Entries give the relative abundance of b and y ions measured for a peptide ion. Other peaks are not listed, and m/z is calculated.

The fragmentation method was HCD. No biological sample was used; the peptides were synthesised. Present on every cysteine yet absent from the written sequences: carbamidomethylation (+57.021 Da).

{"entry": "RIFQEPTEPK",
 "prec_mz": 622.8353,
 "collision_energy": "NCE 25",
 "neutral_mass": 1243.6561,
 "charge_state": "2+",
 "peak_list": [[147.1128, 3, "y1"], [244.1656, 100, "y2"], [373.2082, 2, "y3"], [417.2609, 1, "b3"], [545.3195, 2, "b4"], [571.3086, 16, "y5"], [674.3621, 22, "b5"], [872.4625, 5, "b7"], [1001.5051, 58, "b8"], [1088.5623, 1, "y9"]]}

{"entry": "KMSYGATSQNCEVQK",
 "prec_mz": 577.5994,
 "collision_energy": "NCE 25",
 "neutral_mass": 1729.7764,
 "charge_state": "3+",
 "peak_list": [[147.1128, 30, "y1"], [260.1427, 3, "b2"], [275.1714, 17, "y2"], [319.6520, 2, "b6++"], [332.1602, 7, "y5++"], [347.1747, 12, "b3"], [370.1758, 12, "b7++"], [374.2398, 13, "y3"], [389.1816, 11, "y6++"], [413.6918, 4, "b8++"], [453.2109, 14, "y7++"], [477.7211, 2, "b9++"], [496.7269, 17, "y8++"], [503.2824, 17, "y4"], [510.2381, 7, "b4"], [534.7426, 7, "b10++"], [547.2507, 10, "y9++"], [567.2595, 13, "b5"], [614.7579, 9, "b11++"], [638.2966, 59, "b6"], [663.3130, 45, "y5"], [679.2792, 6, "b12++"], [692.8117, 2, "y12++"], [728.8134, 4, "b13++"], [739.3444, 42, "b7"], [777.3560, 100, "y6"], [792.8427, 3, "b14++"], [826.3763, 19, "b8"], [905.4146, 22, "y7"], [954.4349, 12, "b9"], [992.4466, 17, "y8"], [1068.4779, 5, "b10"], [1093.4943, 2, "y9"], [1357.5511, 3, "b12"], [1456.6195, 2, "b13"]]}

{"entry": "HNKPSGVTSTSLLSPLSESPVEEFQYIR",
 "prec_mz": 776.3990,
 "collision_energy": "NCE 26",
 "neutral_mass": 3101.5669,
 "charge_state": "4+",
 "peak_list": [[175.1190, 36, "y1"], [288.2030, 18, "y2"], [363.7003, 5, "y5++"], [380.2041, 5, "b3"], [451.2664, 32, "y3"], [505.2567, 9, "b10++"], [548.7727, 18, "b11++"], [579.3250, 36, "y4"], [590.8035, 86, "y9++"], [605.3148, 27, "b12++"], [634.3195, 32, "y10++"], [661.8568, 59, "b13++"], [705.3728, 100, "b14++"], [720.3787, 23, "b7"], [726.3933, 45, "y5"], [750.0533, 9, "b22+++"], [753.8992, 9, "b15++"], [810.4412, 41, "b16++"], [821.4265, 9, "b8"], [847.4252, 41, "y14++"], [853.9572, 18, "b17++"], [855.4359, 45, "y6"], [890.9412, 14, "y15++"], [908.4584, 14, "b9"], [918.4785, 27, "b18++"], [947.4833, 18, "y16++"], [961.9945, 45, "b19++"], [984.4785, 73, "y7"], [1060.0552, 14, "b21++"], [1083.5470, 23, "y8"], [1180.5997, 73, "y9"], [1189.0978, 9, "b23++"], [1209.6222, 9, "b12"], [1267.6317, 18, "y10"], [1322.7063, 9, "b13"], [1396.6743, 9, "y11"], [1409.7383, 18, "b14"]]}